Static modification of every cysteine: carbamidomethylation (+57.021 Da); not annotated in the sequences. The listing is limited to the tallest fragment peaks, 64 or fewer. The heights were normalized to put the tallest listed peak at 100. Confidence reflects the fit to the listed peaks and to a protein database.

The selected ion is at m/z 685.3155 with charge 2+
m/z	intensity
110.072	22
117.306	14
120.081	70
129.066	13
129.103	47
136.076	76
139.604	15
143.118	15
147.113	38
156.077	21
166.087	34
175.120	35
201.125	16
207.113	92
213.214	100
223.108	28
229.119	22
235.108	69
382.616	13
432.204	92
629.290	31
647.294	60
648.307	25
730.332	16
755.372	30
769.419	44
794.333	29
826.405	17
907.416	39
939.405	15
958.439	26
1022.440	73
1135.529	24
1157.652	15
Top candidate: AYLDLM(+15.99)SQPCR
Certainty: 99%
Elemental formula: C57H92N16O19S2 | Calculated mass: 1368.6166 Da | Mass error: -0.1 ppm | Matched intensity: 55% | From protein: glutathione transferase (gstt2, Q7SXG6) | Taxon: Danio rerio | Stretches of unproven order: A1-Y2, S7-Q8, P9-C10
Annotated peaks:
175.12,y1
432.20,y3
647.29,y5
794.33,y6
907.42,y7
1022.44,y8
1135.53,y9
235.11,b2
629.29,y5-18
730.33,y6-64
958.44,y8-64
207.11,a2
201.13,LD-28 internal
229.12,LD internal
136.08,Y immonium

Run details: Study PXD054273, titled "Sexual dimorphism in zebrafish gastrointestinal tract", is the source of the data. This one is from Danio rerio. The sample: material: gastrointestinal tract. Digestion of the proteins employed trypsin. Data were collected with HCD fragmentation on Q Exactive HF.